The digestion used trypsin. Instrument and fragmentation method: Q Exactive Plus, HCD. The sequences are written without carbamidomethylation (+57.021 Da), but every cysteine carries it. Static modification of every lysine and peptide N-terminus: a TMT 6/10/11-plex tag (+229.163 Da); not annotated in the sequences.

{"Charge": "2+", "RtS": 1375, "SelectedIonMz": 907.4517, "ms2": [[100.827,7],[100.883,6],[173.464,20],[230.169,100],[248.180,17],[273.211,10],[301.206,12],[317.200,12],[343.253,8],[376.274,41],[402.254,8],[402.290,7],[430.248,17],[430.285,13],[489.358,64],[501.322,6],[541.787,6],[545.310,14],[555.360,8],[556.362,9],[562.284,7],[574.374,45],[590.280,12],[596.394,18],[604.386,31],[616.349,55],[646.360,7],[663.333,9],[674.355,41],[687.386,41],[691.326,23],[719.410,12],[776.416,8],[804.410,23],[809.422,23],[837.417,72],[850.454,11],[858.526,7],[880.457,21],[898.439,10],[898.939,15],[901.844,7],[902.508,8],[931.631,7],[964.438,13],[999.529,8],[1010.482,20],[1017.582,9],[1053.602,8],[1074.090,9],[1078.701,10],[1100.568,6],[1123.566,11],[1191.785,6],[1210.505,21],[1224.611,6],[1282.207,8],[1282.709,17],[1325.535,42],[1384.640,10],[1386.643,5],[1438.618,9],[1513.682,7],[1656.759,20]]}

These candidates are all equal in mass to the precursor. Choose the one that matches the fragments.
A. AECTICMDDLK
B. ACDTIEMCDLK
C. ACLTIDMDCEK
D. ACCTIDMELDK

A

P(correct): 0.90
Peaks accounted for: y_1 at 376.274; y_2 at 489.358; y_3 at 604.386; y_4 at 719.410; y_5 at 850.454; y_6 at 1010.482; y_7 at 1123.566; y_7^2+ at 562.284; y_8 at 1224.611; y_9 at 1384.640; y_10 at 1513.682; b_1 at 301.206; b_2 at 430.248; b_3 at 590.280; b_4 at 691.326; b_5 at 804.410; b_6 at 964.438; b_8 at 1210.505; b_9 at 1325.535; b_10 at 1438.618; a_1 at 273.211; a_2 at 402.254; a_4 at 663.333; a_5 at 776.416; precursor-H2O^2+ at 898.439; precursor-NH3^2+ at 898.939; intact tag at 230.169